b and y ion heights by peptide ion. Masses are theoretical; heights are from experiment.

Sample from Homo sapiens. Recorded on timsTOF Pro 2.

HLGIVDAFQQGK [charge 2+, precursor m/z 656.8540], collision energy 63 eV
* [204.1343] 0.304 = y2
* [251.1503] 0.646 = b2
* [308.1717] 1.000 = b3
* [332.1928] 0.497 = y3
* [421.2558] 0.635 = b4
* [460.2514] 0.265 = y4
* [520.3242] 0.365 = b5
* [607.3198] 0.337 = y5
* [635.3511] 0.458 = b6
* [678.3569] 0.127 = y6
* [706.3882] 0.492 = b7
* [793.3839] 0.591 = y7
* [853.4567] 0.409 = b8
* [892.4523] 0.359 = y8
* [981.5153] 0.376 = b9
* [1005.5364] 0.177 = y9
* [1062.5579] 0.177 = y10
* [1109.5739] 0.309 = b10
* [1166.5953] 0.287 = b11

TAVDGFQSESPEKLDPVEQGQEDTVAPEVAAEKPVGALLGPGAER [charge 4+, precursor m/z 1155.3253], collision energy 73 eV
* [432.2201] 0.541 = y4
* [444.2089] 0.694 = b5
* [529.2729] 0.776 = y5
* [586.2944] 0.341 = y6
* [591.2773] 0.506 = b6
* [699.3784] 0.753 = y7
* [719.3359] 0.847 = b7
* [768.4307] 0.424 = y16++
* [806.3679] 0.741 = b8
* [812.4625] 0.494 = y8
* [851.4020] 0.824 = b16++
* [931.0125] 0.812 = y19++
* [940.5211] 0.577 = y10
* [966.5311] 1.000 = y20++
* [1016.0653] 0.341 = y21++
* [1022.4425] 0.412 = b10
* [1039.5895] 0.329 = y11
* [1136.6422] 0.765 = y12
* [1186.5481] 0.424 = b22++
* [1244.0615] 0.729 = b23++
* [1264.7372] 0.224 = y13
* [1281.1639] 0.141 = y26++
* [1345.1932] 0.577 = y27++
* [1489.7169] 0.541 = b14
* [1604.7439] 0.259 = b15
* [1861.0178] 0.247 = y19

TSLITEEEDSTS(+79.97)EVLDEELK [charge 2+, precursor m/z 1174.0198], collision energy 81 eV
* [260.1969] 0.694 = y2
* [302.1711] 0.388 = b3
* [389.2395] 0.969 = y3
* [516.3028] 0.633 = b5
* [518.2820] 1.000 = y4
* [633.3090] 0.561 = y5
* [645.3454] 0.490 = b6
* [746.3931] 0.459 = y6
* [774.3880] 0.479 = b7
* [845.4615] 0.521 = y7
* [903.4305] 0.408 = b8
* [974.5041] 0.602 = y8
* [1018.4575] 0.510 = b9
* [1242.5500] 0.133 = y10
* [1329.5822] 0.531 = y11
* [1444.6091] 0.224 = y12
* [1502.5781] 0.112 = b13
* [1573.6516] 0.224 = y13
* [1702.6942] 0.377 = y14
* [1714.7306] 0.092 = b15